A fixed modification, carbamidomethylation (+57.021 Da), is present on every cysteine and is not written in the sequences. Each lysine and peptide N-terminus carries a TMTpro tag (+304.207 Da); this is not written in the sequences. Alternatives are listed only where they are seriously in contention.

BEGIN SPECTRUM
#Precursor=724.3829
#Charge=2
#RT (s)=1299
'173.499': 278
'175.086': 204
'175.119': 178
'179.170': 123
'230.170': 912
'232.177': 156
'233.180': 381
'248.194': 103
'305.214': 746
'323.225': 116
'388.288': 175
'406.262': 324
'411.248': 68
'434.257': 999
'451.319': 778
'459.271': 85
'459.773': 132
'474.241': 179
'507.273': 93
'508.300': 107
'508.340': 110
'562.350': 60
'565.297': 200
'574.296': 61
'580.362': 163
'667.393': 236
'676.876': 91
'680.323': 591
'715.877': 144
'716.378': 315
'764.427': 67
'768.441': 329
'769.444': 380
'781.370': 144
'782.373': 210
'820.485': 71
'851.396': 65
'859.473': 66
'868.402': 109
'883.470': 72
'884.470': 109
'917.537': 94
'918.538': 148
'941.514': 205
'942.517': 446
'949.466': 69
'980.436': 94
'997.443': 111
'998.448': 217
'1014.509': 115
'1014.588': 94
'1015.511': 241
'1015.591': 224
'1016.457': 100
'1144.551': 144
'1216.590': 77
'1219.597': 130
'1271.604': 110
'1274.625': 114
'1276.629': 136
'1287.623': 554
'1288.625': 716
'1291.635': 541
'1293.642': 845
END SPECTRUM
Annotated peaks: 434.257 -> b1, 451.319 -> y1, 305.214 -> tag ion, 680.323 -> b3, 768.441 -> y4, 406.262 -> a1, 667.393 -> y3, 565.297 -> b2, 580.362 -> y2, 781.370 -> b4, 1014.509 -> y6, 997.443 -> b6, 868.402 -> b5, 883.470 -> y5, 562.350 -> y2-H2O
Match: EMDTSEK [confident]
Elemental formula: C48[13C]14H104N10[15N]4O22S
Precursor error: -0.6 ppm
Matched intensity: 33%
Cleavages seen: 6 of 6

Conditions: The sample comes from Rattus norvegicus. Sample details: material: whole brain. enzyme=trypsin. Acquisition: HCD on Orbitrap Fusion.